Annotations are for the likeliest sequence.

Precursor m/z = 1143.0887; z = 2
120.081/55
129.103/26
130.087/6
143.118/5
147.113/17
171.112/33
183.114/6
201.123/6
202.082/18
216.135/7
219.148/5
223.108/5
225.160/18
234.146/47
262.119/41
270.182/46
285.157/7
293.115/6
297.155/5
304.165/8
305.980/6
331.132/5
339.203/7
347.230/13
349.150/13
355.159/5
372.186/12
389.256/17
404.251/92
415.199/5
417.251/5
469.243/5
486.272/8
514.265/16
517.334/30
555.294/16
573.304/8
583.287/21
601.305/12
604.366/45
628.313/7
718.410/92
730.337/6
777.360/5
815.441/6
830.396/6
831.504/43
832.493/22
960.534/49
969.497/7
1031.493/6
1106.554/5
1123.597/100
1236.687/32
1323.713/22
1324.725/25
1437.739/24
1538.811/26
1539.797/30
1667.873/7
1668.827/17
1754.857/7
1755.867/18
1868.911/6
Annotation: immonium F (120.081), y_1-H2O (129.103), y_1-NH3 (130.087), a_2 (143.118), y_1 (147.113), b_2 (171.112), internal SI-H2O (183.114), internal SI (201.123), internal NS (202.082), y_2-H2O (216.135), y_2 (234.146), internal FN (262.119), b_3 (270.182), internal YE (293.115), internal GVF (304.165), y_3 (347.230), internal FNS (349.150), internal NSLG (372.186), a_4 (389.256), y_4 (404.251), b_4 (417.251), b_5-NH3 (514.265), y_5 (517.334), b_6-NH3 (601.305), y_6 (604.366), y_7 (718.410), b_7-NH3 (730.337), b_8-H2O (830.396), y_8 (831.504), y_9 (960.534), b_10-H2O (1031.493), y_10 (1123.597), y_11 (1236.687), y_12 (1323.713), y_12 isotope (1324.725), y_13 (1437.739), y_14 (1538.811), y_15 (1667.873), y_16 (1754.857), y_17 (1868.911)
Interpretation: IGVFNSETNSIYEINSLGLSK (confidence 99%)
Chemical formula: C101H161N25O35
Precursor error: +1.8 ppm
Matched intensity: 81%
From protein: Isomerase/hydrolase (CD630_08400, Q18A35)
Protein positions: 14-34
Organism: Clostridioides difficile
Neutral mass: 2284.163 Da
Order taken from the database: I1-G2

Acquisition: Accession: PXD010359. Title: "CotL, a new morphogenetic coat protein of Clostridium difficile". The sample material stems from Clostridioides difficile 630. Experimental condition: strain: 630; material: spores; extract: total spore proteins, urea 8 M. The proteins had been digested by trypsin. The instrument was Q Exactive HF, and the fragmentation method was HCD.